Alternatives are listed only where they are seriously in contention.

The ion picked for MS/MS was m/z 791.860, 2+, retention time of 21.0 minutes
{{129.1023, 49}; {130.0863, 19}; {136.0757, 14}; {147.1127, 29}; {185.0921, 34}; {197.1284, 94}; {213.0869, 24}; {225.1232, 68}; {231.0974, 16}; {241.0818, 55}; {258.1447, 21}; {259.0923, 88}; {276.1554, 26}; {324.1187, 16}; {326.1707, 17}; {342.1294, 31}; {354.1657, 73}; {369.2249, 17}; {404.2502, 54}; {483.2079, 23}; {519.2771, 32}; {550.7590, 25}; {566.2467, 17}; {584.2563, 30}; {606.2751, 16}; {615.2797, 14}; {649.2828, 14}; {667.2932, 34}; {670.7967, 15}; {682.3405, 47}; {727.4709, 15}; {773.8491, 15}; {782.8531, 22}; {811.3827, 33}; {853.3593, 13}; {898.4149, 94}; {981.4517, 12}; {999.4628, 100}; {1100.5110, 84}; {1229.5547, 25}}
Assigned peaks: y(1) +K = 147.11, y(2) +E = 276.16, y(3) +K = 404.25, y(4) +D = 519.28, y(5) +Y = 682.34, y(6) +E = 811.38, y(7) +S = 898.41, y(8) +T = 999.46, y(9) +T = 1100.51, y(9)++ = 550.76, y(10) +E = 1229.55, y(10)++ = 615.28, b(2) +[-17.0265]-QI = 225.12, b(3) +E = 354.17, b(4) +E = 483.21, b(5) +T = 584.26, y(1)-H2O = 129.10, y(1)-NH3 = 130.09, y(2)-H2O = 258.14, y(8)-H2O = 981.45, y(10)-H2O++ = 606.28, y(11)-H2O++ = 670.80, b(5)-H2O = 566.25, b(6)-H2O = 667.29, a(2) = 197.13, a(3) = 326.17, precursor-H2O++ = 782.85, int(ET-H2O) = 213.09, int(ET) = 231.10, int(EE-H2O) = 241.08, int(EE) = 259.09, Y immonium = 136.08
Call: [-17.0265]-QIEETTSEYDKEK (confidence 99%)
Modifications: cyclisation to pyroglutamate on the N-terminus | From protein: Chaperonin GroEL (groL, L7VM58) | Location: 350-362 | Organism: Thermoclostridium stercorarium | Neutral mass: 1581.705 Da | Residues whose order the peaks leave open: Q1-I2

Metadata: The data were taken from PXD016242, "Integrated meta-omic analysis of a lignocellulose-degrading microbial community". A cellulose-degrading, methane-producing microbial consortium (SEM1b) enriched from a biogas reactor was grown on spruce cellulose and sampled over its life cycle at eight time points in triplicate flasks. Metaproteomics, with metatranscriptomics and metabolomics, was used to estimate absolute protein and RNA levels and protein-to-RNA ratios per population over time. The sample: organism: SEM1b microbial consortium (Ruminiclostridium thermocellum, Coprothermobacter proteolyticus, Methanothermobacter thermautotrophicus and others); material: cells from culture; medium: spruce cellulose medium; time: 23 h. Proteolytic enzyme: trypsin. Fragmentation was carried out by HCD, with Q Exactive as the instrument.